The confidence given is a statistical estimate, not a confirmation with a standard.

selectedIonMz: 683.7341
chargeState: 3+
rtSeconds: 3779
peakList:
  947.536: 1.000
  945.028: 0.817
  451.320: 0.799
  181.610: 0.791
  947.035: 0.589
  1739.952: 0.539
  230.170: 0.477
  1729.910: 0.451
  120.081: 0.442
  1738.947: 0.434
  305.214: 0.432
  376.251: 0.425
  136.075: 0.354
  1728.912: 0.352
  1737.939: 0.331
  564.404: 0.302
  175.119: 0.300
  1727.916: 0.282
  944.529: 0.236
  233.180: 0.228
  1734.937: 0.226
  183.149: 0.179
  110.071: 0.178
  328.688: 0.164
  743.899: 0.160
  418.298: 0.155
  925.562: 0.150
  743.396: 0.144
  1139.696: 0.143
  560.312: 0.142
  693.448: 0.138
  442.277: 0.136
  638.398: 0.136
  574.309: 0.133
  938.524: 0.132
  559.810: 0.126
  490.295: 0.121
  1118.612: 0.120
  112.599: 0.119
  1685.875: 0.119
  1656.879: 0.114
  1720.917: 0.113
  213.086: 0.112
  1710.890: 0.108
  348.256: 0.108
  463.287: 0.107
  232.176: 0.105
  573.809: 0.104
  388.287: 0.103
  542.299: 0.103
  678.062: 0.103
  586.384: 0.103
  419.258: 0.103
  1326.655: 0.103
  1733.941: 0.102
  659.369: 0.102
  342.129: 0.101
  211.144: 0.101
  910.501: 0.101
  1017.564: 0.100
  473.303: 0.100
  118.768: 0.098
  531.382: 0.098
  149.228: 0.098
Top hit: [+304.2071]-ANTTAFLTPLEIK[+304.2071] with a sodium ion in place of a proton (+21.982 Da) (unlocalised)
Est. probability: 90%
From protein: CD2-associated protein (CD2AP, Q9Y5K6)
Residues: 558-570
Protein's organism: Homo sapiens
Measured neutral mass: 2048.180 Da
Assignments: y1 = 451.32, y2 = 564.40, y5 = 925.56, y5++ = 463.29, y7 = 1139.70, b1 = 376.25, b2 = 490.30, b6 = 910.50, a1 = 348.26, precursor-NH3+++ = 678.06, Imm-F = 120.08, intact tag = 305.21

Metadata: The biological source of the sample is Homo sapiens. Experimental condition: material: Merkel cell carcinoma cells. Enzyme used for proteolysis: trypsin. Peptides were fragmented with HCD and the spectra were recorded on Orbitrap Eclipse.